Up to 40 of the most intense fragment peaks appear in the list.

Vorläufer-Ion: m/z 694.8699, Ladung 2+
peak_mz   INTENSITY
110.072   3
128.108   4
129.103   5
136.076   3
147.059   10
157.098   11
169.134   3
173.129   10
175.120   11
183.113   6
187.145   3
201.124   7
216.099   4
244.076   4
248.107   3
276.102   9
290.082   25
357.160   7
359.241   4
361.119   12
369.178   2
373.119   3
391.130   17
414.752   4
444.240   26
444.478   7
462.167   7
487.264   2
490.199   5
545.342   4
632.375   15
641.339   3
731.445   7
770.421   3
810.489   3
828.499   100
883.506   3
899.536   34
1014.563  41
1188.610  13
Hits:
#1 (+43.01)-VTMDAPVSSVALR (prob. 90%)
Modifications: carbamylation on the N-terminus | Elemental formula: C58H101N17O20S | Calculated mass: 1387.7130 Da | Precursor mass error: +8.8 ppm | Intensity explained: 53% | Protein: Regucalcin (RGN, Q15493) | Protein positions: 52-64 | Observed mass: 1387.725 Da | Order not shown by the fragments: V1-M3, S9-V10, A11-L12
Fragment annotation: y1 175.120, b3-H2O 357.160, y3 359.241, y8 2+ 414.752, b4 490.199, y5 545.342, y6 632.375, y7 731.445, y8-H2O 810.489, y8 828.499, y9 899.536, y10 1014.563

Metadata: Source species: Homo sapiens. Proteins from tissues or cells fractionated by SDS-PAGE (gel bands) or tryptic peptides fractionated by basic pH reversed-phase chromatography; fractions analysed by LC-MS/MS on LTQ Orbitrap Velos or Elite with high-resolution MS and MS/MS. Recorded for this sample: clinical group: histologically normal; time: adult; material: adrenal gland; extract: SDS-PAGE gel protein fractionation; method: gel fractionation, LTQ Orbitrap Velos; fraction: 12. Digestion enzyme: trypsin. Fragmentation used: HCD.